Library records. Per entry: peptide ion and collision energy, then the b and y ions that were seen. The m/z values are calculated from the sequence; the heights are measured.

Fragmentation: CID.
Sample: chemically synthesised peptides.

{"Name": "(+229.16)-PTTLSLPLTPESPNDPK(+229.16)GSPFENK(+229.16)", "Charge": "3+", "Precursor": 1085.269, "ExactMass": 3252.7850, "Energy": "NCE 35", "ions": [[1792.953, 20, "b15"], [1787.969, 2, "y12"], [1466.830, 2, "b12"], [1464.292, 3, "y23++"], [1461.847, 10, "y9"], [1439.766, 5, "b23++"], [1413.768, 2, "y22++"], [1382.744, 3, "b22++"], [1379.798, 2, "b11"], [1363.244, 2, "y21++"], [1306.702, 9, "y20++"], [1263.186, 5, "y19++"], [1206.644, 30, "y18++"], [1196.162, 4, "b19++"], [1153.703, 10, "b9"], [1124.135, 2, "b17++"], [1101.576, 2, "y16++"], [1052.655, 40, "b8"], [1051.052, 20, "y15++"], [1007.536, 7, "y7"], [1002.526, 4, "y14++"], [950.514, 4, "y6"], [939.571, 2, "b7"], [938.004, 7, "y13++"], [894.488, 8, "y12++"], [863.482, 7, "y5"], [842.518, 16, "b6"], [788.940, 1, "y10++"], [731.427, 100, "y9++"], [729.434, 5, "b5"], [642.402, 4, "b4"], [619.361, 1, "y3"], [529.318, 3, "b3"], [490.319, 3, "y2"], [428.271, 2, "b2"], [376.276, 6, "y1"]]}

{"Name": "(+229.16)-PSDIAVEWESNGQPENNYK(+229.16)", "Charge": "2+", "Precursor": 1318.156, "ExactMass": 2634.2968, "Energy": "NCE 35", "ions": [[1993.945, 9, "y15"], [1982.929, 3, "b16"], [1922.908, 7, "y14"], [1868.886, 5, "b15"], [1823.840, 18, "y13"], [1739.844, 1, "b14"], [1694.797, 27, "y12"], [1642.791, 51, "b13"], [1514.732, 8, "b12"], [1508.718, 13, "y11"], [1457.711, 14, "b11"], [1379.675, 31, "y10"], [1343.668, 7, "b10"], [1292.643, 10, "y9"], [1256.636, 37, "b9"], [1178.600, 31, "y8"], [1155.048, 1, "y18++"], [1127.593, 20, "b8"], [1121.579, 4, "y7"], [993.520, 100, "y6"], [961.958, 2, "y14++"], [941.514, 49, "b7"], [896.468, 2, "y5"], [812.472, 35, "b6"], [767.425, 15, "y4"], [713.403, 35, "b5"], [653.382, 8, "y3"], [642.366, 21, "b4"], [539.339, 9, "y2"], [529.282, 54, "b3"], [414.255, 2, "b2"], [376.276, 4, "y1"]]}

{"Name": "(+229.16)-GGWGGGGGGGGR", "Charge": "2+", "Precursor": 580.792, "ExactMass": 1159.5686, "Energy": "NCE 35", "ions": [[986.464, 78, "b11"], [929.443, 54, "b10"], [874.391, 43, "y11"], [872.421, 67, "b9"], [817.370, 37, "y10"], [815.400, 57, "b8"], [758.378, 61, "b7"], [701.357, 45, "b6"], [644.335, 40, "b5"], [631.291, 100, "y9"], [587.314, 24, "b4"], [574.269, 48, "y8"], [530.292, 96, "b3"], [517.248, 40, "y7"], [460.226, 14, "y6"], [437.699, 8, "y11++"], [409.189, 6, "y10++"], [403.205, 13, "y5"], [346.183, 17, "y4"], [344.213, 39, "b2"], [316.149, 14, "y9++"], [289.162, 4, "y3"], [287.192, 22, "b1"], [259.128, 12, "y7++"], [232.140, 5, "y2"], [230.617, 62, "y6++"], [175.119, 18, "y1"]]}

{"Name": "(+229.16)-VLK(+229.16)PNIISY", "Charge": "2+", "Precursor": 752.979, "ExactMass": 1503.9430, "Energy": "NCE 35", "ions": [[1236.844, 1, "b7"], [1176.719, 12, "y8"], [1123.760, 3, "b6"], [1063.635, 7, "y7"], [1010.676, 2, "b5"], [799.581, 22, "b3"], [706.377, 6, "y6"], [662.442, 54, "b8++"], [618.926, 100, "b7++"], [562.384, 86, "b6++"], [505.842, 40, "b5++"], [442.323, 6, "b2"], [329.239, 9, "b1"]]}

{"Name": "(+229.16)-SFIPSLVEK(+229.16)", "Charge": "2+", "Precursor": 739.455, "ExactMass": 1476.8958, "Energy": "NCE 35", "ions": [[1161.708, 5, "y8"], [1102.635, 7, "b8"], [1014.640, 9, "y7"], [973.592, 6, "b7"], [901.556, 100, "y6"], [874.524, 5, "b6"], [804.503, 3, "y5"], [761.440, 2, "b5"], [717.471, 4, "y4"], [604.387, 8, "y3"], [577.355, 63, "b3"], [505.318, 10, "y2"], [464.271, 37, "b2"], [376.276, 13, "y1"], [317.202, 8, "b1"]]}

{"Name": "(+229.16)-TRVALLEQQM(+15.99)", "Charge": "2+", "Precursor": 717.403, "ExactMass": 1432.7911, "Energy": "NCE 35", "ions": [[1268.752, 5, "b9"], [1140.694, 21, "b8"], [1012.635, 32, "b7"], [883.593, 26, "b6"], [770.509, 16, "b5"], [664.297, 5, "y5"], [657.424, 5, "b4"], [634.880, 100, "b9++"], [570.851, 16, "b8++"], [506.821, 21, "b7++"]]}

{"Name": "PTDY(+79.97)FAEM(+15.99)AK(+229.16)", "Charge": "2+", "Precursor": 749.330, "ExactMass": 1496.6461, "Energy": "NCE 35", "ions": [[1400.601, 1, "y9"], [1299.553, 8, "y8"], [1184.526, 11, "y7"], [1122.385, 32, "b9"], [1051.348, 28, "b8"], [941.496, 43, "y6"], [904.312, 35, "b7"], [794.428, 63, "y5"], [775.270, 32, "b6"], [723.391, 85, "y4"], [704.233, 47, "b5"], [700.804, 65, "y9++"], [650.280, 17, "y8++"], [594.348, 66, "y3"], [592.767, 6, "y7++"], [557.164, 35, "b4"], [471.252, 5, "y6++"], [447.313, 94, "y2"], [376.276, 100, "y1"], [314.135, 12, "b3"]]}

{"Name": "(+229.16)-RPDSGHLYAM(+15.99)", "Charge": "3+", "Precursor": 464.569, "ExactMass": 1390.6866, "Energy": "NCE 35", "ions": [[794.350, 2, "y7"], [613.828, 98, "b9++"], [598.351, 3, "b3"], [578.309, 100, "b8++"], [513.238, 4, "y4"], [496.777, 87, "b7++"], [483.324, 13, "b2"], [455.192, 3, "y8++"], [440.235, 46, "b6++"], [400.154, 16, "y3"], [386.271, 31, "b1"], [371.706, 1, "b5++"], [299.679, 12, "b3++"], [237.090, 23, "y2"], [166.053, 20, "y1"]]}

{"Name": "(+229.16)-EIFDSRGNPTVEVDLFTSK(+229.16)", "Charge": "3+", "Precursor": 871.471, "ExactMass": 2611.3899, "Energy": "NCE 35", "ions": [[1635.879, 2, "y13"], [1464.815, 2, "y11"], [1266.714, 4, "y9"], [1167.646, 8, "y8"], [1148.590, 4, "b8"], [1127.599, 13, "y18++"], [1119.068, 2, "b18++"], [1075.552, 8, "b17++"], [1071.057, 8, "y17++"], [1038.603, 12, "y7"], [1025.028, 21, "b16++"], [997.523, 4, "y16++"], [951.494, 29, "b15++"], [939.535, 69, "y6"], [896.494, 40, "y14++"], [894.952, 92, "b14++"], [837.438, 15, "b13++"], [824.508, 46, "y5"], [787.904, 12, "b12++"], [734.392, 100, "b4"], [723.383, 8, "b11++"], [711.424, 27, "y4"], [673.849, 6, "b10++"], [619.365, 6, "b3"], [574.799, 6, "b8++"], [564.355, 23, "y3"], [489.266, 4, "b6++"], [472.297, 6, "b2"], [463.308, 13, "y2"], [376.276, 10, "y1"], [359.213, 8, "b1"]]}